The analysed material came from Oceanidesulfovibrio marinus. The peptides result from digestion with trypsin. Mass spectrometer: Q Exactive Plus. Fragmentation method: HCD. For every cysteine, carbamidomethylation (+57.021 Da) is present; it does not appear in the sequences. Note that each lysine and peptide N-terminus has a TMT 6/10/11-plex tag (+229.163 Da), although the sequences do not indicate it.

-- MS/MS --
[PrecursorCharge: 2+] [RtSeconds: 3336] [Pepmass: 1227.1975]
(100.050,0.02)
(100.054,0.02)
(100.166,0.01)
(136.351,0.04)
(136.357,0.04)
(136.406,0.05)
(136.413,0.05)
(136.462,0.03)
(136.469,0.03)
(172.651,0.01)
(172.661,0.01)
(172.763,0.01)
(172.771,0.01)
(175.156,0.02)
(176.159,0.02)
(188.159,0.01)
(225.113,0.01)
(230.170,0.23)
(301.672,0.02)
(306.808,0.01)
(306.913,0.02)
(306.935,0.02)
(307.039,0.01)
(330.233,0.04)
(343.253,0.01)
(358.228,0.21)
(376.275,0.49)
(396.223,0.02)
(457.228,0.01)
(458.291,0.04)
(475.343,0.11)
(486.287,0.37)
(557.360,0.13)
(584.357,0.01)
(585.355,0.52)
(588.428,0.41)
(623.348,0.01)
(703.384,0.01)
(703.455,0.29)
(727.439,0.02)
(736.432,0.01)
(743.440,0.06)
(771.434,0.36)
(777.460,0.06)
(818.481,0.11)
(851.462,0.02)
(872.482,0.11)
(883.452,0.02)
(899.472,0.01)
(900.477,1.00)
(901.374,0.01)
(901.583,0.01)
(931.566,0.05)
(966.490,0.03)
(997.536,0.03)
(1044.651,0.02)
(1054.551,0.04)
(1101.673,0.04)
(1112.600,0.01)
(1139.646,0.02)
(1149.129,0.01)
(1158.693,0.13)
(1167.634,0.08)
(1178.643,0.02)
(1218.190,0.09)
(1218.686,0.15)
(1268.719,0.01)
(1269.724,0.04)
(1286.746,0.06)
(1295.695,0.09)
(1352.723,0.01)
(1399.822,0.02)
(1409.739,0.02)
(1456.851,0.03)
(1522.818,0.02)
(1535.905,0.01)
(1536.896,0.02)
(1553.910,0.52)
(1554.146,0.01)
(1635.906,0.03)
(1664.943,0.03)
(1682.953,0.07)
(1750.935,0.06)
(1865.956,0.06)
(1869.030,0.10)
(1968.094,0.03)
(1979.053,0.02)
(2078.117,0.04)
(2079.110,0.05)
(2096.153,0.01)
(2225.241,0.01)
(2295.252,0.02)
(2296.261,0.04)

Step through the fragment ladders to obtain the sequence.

Precursor at m/z 1227.1975 and 2+, hence neutral mass 2452.380 Da.

y-ion series, C-terminus onward, starting at 19.018 (water plus a proton):
y1 376.275: +357.257 = K(+229.16)
y2 475.343: +99.068 = V
y3 588.428: +113.085 = L/I
y4 703.455: +115.027 = D
y5 818.481: +115.026 = D
y6 931.566: +113.085 = L/I
y7 1044.651: +113.085 = L/I
y8 1101.673: +57.022 = G
y9 1158.693: +57.020 = G
y10 1286.746: +128.053 = Q
y11 1399.822: +113.076 = L/I
y12 1456.851: +57.029 = G
y13 1553.910: +97.059 = P
y14 1682.953: +129.043 = E
y15 1869.030: +186.077 = W
y16 1968.094: +99.064 = V
y17 2096.153: +128.059 = Q
From the last y ion to the whole peptide (MH+): 357.23 = Q with the terminal +229.16

b ions in order from the N-terminus, measured from a proton (1.007):
b1 358.228: +357.221 = Q with the terminal +229.16
b2 486.287: +128.059 = Q
b3 585.355: +99.068 = V
b4 771.434: +186.079 = W
b5 900.477: +129.043 = E
b6 997.536: +97.059 = P
b7 1054.551: +57.015 = G
b8 1167.634: +113.083 = L/I
b9 1295.695: +128.061 = Q
b10 1352.723: +57.028 = G
b11 1409.739: +57.016 = G
b12 1522.818: +113.079 = L/I
b13 1635.906: +113.088 = L/I
b14 1750.935: +115.029 = D
b15 1865.956: +115.021 = D
b16 1979.053: +113.097 = L/I
b17 2078.117: +99.064 = V
The gap from the last b ion to the whole peptide (MH+, less water) is 357.26, which corresponds to K(+229.16)

Assigned peptide QQVWEPGLQGGLIDDLVK, theoretical mass 2452.373 Da. Caveat: nothing in these steps tells L from I.

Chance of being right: 99%
Annotated peaks:
mz,ion
230.17,whole tag
330.23,a1
358.23,b1
376.28,y1
396.22,int PGLQ
457.23,int LIDD
458.29,a2
475.34,y2
486.29,b2
557.36,a3
585.36,b3
588.43,y3
703.46,y4
743.44,a4
771.43,b4
777.46,y13²⁺
818.48,y5
872.48,a5
883.45,b5-NH3
900.48,b5
931.57,y6
997.54,b6
1044.65,y7
1054.55,b7
1101.67,y8
1139.65,a8
1158.69,y9
1167.63,b8
1218.19,prec-H2O²⁺
1218.69,prec-NH3²⁺
1269.72,y10-NH3
1286.75,y10
1295.70,b9
1352.72,b10
1399.82,y11
1409.74,b11
1456.85,y12
1522.82,b12
1535.91,y13-H2O
1536.90,y13-NH3
1553.91,y13
1635.91,b13
1664.94,y14-H2O
1682.95,y14
1750.94,b14
1865.96,b15
1869.03,y15
1968.09,y16
1979.05,b16
2078.12,b17
2079.11,b17+i
2096.15,y17